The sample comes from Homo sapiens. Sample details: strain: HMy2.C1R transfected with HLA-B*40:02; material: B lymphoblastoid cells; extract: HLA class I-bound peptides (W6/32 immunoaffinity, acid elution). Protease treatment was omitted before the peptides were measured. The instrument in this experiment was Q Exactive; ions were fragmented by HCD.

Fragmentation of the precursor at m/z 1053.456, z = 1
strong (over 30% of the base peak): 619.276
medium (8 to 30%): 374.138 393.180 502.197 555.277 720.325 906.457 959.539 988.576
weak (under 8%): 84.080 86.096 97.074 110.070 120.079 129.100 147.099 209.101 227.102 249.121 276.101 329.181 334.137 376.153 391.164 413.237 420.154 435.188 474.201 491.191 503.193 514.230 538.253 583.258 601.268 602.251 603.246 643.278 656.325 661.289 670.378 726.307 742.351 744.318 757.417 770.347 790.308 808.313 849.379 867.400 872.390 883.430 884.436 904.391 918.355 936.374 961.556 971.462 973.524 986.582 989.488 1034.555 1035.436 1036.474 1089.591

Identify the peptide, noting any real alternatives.
#1 GEFTPEM[Oxidation]QV: confident, 99%

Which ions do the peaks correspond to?
393.180: y3, 619.276: y5, 720.325: y6, 867.400: y7, 334.137: b3, 435.188: b4, 661.289: b6, 808.313: b7, 936.374: b8, 329.181: y3-CH4SO, 555.277: y5-CH4SO, 601.268: y5-H2O, 602.251: y5-NH3, 656.325: y6-CH4SO, 849.379: y7-H2O, 514.230: b5-H2O, 643.278: b6-H2O, 744.318: b7-CH4SO, 790.308: b7-H2O, 918.355: b8-H2O, 1035.436: precursor-H2O, 227.102: internal-PE, 276.101: internal-M[Oxidation]Q, 374.138: internal-PEM[Oxidation], 502.197: internal-PEM[Oxidation]Q, 120.079: immonium F

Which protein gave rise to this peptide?
Putative Polycomb group protein ASXL2 (ASXL2, Q76L83), residues 346 to 354.

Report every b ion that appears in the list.
b3, b4, b6, b7 and b8.

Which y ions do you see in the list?
y3, y5, y6 and y7.